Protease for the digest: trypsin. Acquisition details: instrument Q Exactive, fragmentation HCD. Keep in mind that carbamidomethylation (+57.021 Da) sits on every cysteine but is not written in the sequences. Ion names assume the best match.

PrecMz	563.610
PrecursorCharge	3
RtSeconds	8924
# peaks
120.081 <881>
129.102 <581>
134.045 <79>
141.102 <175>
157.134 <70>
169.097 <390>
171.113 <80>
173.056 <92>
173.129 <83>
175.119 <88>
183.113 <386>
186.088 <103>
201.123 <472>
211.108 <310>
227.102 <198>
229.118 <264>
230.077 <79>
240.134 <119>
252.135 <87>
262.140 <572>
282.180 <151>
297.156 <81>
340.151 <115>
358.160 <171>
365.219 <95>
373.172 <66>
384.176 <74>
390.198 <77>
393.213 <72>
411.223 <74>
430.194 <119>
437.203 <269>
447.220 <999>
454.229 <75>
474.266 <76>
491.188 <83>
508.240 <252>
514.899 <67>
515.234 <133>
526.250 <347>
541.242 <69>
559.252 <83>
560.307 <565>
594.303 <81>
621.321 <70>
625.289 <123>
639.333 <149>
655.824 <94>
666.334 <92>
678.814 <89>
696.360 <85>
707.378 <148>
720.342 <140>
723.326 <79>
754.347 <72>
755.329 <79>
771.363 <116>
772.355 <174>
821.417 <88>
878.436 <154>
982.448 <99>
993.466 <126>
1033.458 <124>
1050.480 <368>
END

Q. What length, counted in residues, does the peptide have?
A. It has 16 residues.

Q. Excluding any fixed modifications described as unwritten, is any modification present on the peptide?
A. Yes. Modification(s): deamidation on N8.

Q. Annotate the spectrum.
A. 134.045 -> y1 +D, 262.140 -> y2 +K, 390.198 -> y3 +Q, 447.220 -> y4 +G, 560.307 -> y5 +L, 707.378 -> y6 +F, 821.417 -> y7 +N, 878.436 -> y8 +G, 993.466 -> y9 +N(deam), 1050.480 -> y10 +G, 666.334 -> y13²⁺ +PAL, 229.118 -> b2 +EV, 358.160 -> b3 +E, 526.250 -> b5 +PA, 639.333 -> b6 +L, 696.360 -> b7 +G, 982.448 -> b10 +N(deam)GN, 373.172 -> y3-NH3, 430.194 -> y4-NH3, 1033.458 -> y10-NH3, 211.108 -> b2-H2O, 340.151 -> b3-H2O, 437.203 -> b4-H2O, 508.240 -> b5-H2O, 621.321 -> b6-H2O, 201.123 -> a2, 141.102 -> int PA-CO, 169.097 -> int PA, 171.113 -> int LG, 173.056 -> int GN(deam), 186.088 -> int GQ, 227.102 -> int EP, 230.077 -> int GN(deam)G, 282.180 -> int PAL, 411.223 -> int EPAL, 454.229 -> int PALGN(deam), 120.081 -> imm. F

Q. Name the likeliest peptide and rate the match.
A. EVEPALGN(deam)GNFLGQKD (prob. 99%)

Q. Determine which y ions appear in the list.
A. y1, y2, y3, y4, y5, y6, y7, y8, y9, y10 and y13.

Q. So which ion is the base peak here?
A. The identity of the m/z 447.220 peak is y4: the last 4 residues (GQKD), charge 1+.

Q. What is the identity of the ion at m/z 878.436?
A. m/z 878.436 is identified as y8, representing the last 8 residues (GNFLGQKD), charge 1+.

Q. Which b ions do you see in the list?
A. b2, b3, b5, b6, b7 and b10.